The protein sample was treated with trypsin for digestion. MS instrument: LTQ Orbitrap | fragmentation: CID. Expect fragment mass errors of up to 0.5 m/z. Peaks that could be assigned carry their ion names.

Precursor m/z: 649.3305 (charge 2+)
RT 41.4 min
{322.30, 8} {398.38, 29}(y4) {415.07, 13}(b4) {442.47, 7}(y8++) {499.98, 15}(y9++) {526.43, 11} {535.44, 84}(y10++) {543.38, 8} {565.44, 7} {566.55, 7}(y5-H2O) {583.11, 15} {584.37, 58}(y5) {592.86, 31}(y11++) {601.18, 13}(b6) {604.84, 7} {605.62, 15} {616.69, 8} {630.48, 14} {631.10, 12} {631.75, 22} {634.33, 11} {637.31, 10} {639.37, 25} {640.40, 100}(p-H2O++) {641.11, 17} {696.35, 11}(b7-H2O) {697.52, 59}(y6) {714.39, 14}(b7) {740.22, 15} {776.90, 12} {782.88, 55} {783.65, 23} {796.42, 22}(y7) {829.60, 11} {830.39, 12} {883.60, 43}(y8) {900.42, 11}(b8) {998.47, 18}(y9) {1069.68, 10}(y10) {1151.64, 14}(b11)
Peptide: LN[Deamidated]ADSVLWGGHK 99%
Modified residues: deamidation on N2
Molecular formula: C58H88N16O18
Monoisotopic mass: 1296.6463 Da
Explained intensity: 64%
Bond coverage: 9 of 11
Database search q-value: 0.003
Neutral mass: 1296.646 Da